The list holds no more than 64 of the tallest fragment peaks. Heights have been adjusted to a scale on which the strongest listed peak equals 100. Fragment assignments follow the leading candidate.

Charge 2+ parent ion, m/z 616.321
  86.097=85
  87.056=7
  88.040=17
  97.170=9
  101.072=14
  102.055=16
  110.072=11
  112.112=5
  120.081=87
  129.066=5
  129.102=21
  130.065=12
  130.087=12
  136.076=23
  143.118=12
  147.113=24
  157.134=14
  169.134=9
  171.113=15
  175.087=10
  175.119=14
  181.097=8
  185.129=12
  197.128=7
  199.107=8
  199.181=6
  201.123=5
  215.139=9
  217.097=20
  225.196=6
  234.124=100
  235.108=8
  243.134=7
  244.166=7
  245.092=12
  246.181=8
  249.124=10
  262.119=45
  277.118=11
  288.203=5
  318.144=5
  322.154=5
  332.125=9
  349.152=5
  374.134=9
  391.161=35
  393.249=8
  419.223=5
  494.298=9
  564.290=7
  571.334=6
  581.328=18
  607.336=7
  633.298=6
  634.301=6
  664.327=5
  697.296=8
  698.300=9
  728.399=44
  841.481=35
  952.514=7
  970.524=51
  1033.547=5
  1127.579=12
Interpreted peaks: 147.113 = y1 +K; 246.181 = y2 +V; 393.249 = y3 +F; 494.298 = y4 +T; 581.328 = y5 +S; 728.399 = y6 +F; 841.481 = y7 +I; 970.524 = y8 +E; 262.119 = b2 +NF; 391.161 = b3 +E; 129.102 = y1-H2O; 130.087 = y1-NH3; 952.514 = y8-H2O; 245.092 = b2-NH3; 374.134 = b3-NH3; 633.298 = b5-H2O; 87.056 = a1; 234.124 = a2; 215.139 = internal EI-CO; 217.097 = internal FS-H2O; 235.108 = internal FS; 243.134 = internal EI; 249.124 = internal TF; 277.118 = internal FE; 86.097 = immonium L/I; 102.055 = immonium E; 120.081 = immonium F
Ranking:
  NFEIFSTFVK (99%)
Modified residues: none
Formula: C60H86N12O16
Matched intensity: 68%
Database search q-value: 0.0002
Source protein: MMS19 nucleotide excision repair protein (Mms19, Q95U54)
Residues: 516-525
Taxon: Drosophila melanogaster
Neutral mass: 1230.627 Da

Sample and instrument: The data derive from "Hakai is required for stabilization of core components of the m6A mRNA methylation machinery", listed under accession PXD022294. The sample was sourced from Drosophila melanogaster. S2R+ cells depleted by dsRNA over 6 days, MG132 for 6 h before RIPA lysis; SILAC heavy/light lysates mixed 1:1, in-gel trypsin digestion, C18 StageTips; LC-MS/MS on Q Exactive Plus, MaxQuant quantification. Experimental condition: strain: S2R+; material: cells; genotype: control knockdown (lacZ dsRNA). Protein cleavage by trypsin. Spectra were recorded on Q Exactive Plus using HCD fragmentation.